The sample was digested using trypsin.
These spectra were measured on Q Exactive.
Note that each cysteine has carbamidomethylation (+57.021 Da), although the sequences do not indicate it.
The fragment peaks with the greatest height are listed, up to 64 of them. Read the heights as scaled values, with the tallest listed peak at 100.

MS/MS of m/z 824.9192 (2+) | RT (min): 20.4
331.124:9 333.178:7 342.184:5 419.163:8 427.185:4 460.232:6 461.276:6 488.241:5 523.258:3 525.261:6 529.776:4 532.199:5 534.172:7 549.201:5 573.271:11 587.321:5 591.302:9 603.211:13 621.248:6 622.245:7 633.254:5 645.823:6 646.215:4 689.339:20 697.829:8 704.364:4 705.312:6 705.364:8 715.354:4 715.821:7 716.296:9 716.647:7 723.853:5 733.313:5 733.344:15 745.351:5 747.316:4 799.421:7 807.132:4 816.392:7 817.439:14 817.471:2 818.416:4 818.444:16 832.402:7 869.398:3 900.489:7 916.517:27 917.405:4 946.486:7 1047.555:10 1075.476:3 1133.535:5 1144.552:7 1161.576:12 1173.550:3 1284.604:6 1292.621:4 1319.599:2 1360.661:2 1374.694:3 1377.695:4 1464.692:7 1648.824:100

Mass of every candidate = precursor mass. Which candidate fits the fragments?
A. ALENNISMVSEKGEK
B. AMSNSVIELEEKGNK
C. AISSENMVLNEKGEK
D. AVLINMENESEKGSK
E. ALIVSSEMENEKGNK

C, sequence AISSENMVLNEKGEK. Matched b and y ions: 3 for A, 4 for B, 14 for C, 0 for D and 2 for E.

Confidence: confident, 99%
Peak assignments:
  331.124 internal-SEN
  333.178 y3
  461.276 y4
  488.241 b5
  645.823 y11++
  689.339 y12++
  704.364 y6
  716.296 b7-NH3
  723.853 y13-H2O++
  733.313 b7
  799.421 y7-H2O
  816.392 parent-NH3++
  817.439 y7
  832.402 b8
  916.517 y8
  1047.555 y9
  1144.552 y10-NH3
  1161.576 y10
  1360.661 y12-NH3
  1377.695 y12
  1464.692 y13
  1648.824 parent